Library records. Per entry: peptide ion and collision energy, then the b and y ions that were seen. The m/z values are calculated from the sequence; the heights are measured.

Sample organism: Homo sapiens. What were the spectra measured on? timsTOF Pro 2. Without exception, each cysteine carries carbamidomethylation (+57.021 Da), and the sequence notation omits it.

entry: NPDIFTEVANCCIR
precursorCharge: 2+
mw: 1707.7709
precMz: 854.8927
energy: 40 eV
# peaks
'212.103': 547 b2
'327.130': 631 b3
'440.214': 999 b4
'448.234': 311 y3
'587.282': 273 b5
'608.264': 895 y4
'688.330': 104 b6
'722.307': 368 y5
'793.344': 801 y6
'817.373': 236 b7
'892.413': 735 y7
'1021.455': 490 y8
'1122.503': 424 y9
'1269.571': 707 y10
'1382.656': 320 y11
//

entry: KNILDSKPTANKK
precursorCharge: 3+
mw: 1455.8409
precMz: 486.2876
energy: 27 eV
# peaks
'329.698': 132 y6++
'356.229': 288 b3
'389.251': 320 y3
'437.261': 330 y8++
'460.288': 396 y4
'469.313': 457 b4
'494.775': 551 y9++
'551.317': 198 y10++
'561.336': 264 y5
'584.340': 179 b5
'607.859': 108 y11++
'658.388': 999 y6
'664.880': 292 y12++
'671.372': 132 b6
'786.483': 217 y7
'799.467': 141 b7
'873.515': 47 y8
'988.542': 212 y9
'1101.626': 221 y10
'1182.648': 52 b11
//

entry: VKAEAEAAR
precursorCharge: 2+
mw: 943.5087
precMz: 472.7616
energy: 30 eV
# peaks
'299.208': 365 b3
'317.193': 146 y3
'428.250': 246 b4
'446.236': 46 y4
'517.273': 255 y5
'646.315': 306 y6
'699.367': 251 b7
'717.353': 999 y7
'845.448': 46 y8
//

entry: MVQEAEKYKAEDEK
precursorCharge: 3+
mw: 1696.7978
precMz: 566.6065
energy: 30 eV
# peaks
'231.116': 186 b2
'276.155': 378 y2
'359.175': 531 b3
'360.182': 406 y6++
'391.182': 406 y3
'441.714': 333 y7++
'488.217': 243 b4
'490.231': 305 b8++
'505.761': 514 y8++
'520.225': 401 y4
'559.254': 124 b5
'570.283': 339 y9++
'589.797': 152 b10++
'591.262': 739 y5
'605.801': 920 y10++
'670.322': 982 y11++
'688.297': 147 b6
'711.832': 339 b12++
'719.357': 999 y6
'734.352': 626 y12++
'783.886': 412 y13++
'882.420': 480 y7
'1010.515': 147 y8
'1139.558': 135 y9
'1210.595': 186 y10
'1339.638': 429 y11
//

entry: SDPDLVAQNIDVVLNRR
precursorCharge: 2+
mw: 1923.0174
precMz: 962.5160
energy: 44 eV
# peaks
'558.347': 287 y4
'627.298': 774 b6
'756.484': 262 y6
'1168.548': 999 b11
'1226.696': 849 y10
//

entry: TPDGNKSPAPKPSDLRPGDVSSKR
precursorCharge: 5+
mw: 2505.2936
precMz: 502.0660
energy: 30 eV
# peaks
'239.143': 38 y4++
'288.677': 127 y5++
'303.214': 85 y2
'314.135': 70 b3
'371.156': 17 b4
'390.246': 167 y3
'423.227': 45 y8++
'477.278': 638 y4
'485.199': 116 b5
'501.278': 82 y9++
'557.820': 999 y10++
'576.346': 111 y5
'613.294': 76 b6
'615.333': 75 y11++
'658.849': 94 y12++
'691.373': 66 y6
'707.376': 624 y13++
'771.423': 94 y14++
'819.950': 132 y15++
'845.448': 64 y8
'855.468': 165 y16++
'903.995': 64 y17++
'908.471': 40 b18++
'947.511': 66 y18++
'965.984': 75 b19++
'1114.633': 43 y10
'1413.745': 89 y13
//